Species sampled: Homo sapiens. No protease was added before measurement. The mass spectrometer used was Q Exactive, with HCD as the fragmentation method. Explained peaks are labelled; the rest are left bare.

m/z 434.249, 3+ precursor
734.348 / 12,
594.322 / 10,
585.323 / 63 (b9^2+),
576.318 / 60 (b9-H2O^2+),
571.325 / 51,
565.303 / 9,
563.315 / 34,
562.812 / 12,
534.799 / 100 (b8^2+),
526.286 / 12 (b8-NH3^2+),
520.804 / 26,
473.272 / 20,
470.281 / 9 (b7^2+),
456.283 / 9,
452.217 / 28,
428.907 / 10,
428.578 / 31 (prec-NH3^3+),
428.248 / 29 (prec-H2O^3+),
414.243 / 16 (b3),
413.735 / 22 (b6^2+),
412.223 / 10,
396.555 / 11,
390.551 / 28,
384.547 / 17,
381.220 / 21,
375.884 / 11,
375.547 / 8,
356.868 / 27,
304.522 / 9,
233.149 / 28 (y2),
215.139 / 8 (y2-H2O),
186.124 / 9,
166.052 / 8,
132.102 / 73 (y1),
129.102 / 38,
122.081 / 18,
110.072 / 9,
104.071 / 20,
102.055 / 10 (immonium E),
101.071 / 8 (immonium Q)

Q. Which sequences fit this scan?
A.
#1 REKQQRIETL, 0.99